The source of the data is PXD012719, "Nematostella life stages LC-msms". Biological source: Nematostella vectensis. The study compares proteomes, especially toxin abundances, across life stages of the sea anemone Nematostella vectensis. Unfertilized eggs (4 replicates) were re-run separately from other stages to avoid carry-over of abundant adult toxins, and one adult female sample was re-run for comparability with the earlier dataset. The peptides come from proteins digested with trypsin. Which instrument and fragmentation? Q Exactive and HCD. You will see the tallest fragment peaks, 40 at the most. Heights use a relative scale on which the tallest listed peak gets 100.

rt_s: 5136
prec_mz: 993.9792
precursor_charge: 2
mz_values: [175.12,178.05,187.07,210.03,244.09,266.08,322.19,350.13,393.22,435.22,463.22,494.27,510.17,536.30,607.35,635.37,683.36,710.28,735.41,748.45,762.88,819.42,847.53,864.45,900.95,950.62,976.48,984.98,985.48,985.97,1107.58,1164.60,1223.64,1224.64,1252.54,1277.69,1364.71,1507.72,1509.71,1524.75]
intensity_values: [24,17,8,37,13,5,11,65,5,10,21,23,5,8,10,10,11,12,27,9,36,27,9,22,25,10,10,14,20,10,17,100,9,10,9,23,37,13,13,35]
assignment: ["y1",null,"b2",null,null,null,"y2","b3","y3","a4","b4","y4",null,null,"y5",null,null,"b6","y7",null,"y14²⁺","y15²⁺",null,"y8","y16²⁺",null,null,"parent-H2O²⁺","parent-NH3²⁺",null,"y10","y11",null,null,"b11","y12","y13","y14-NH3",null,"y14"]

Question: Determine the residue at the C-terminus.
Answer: That is arginine (R).

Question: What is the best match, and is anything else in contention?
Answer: GEYLC(cam)SIGDKEGAITAFR
ID confidence: very strong

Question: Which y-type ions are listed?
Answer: y1, y2, y3, y4, y5, y7, y8, y10, y11, y12, y13, y14, y15 and y16.

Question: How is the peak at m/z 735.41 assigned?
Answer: m/z 735.41 corresponds to y7, i.e. the last 7 residues (GAITAFR), charge 1+.

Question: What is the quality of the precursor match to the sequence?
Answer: The error is -3.9 ppm relative to the theoretical m/z of 993.9831.

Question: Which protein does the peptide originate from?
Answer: 26S proteasome non-ATPase regulatory subunit 6 (NEMVEDRAFT_v1g195005, A7SZN8), residues 108 to 125.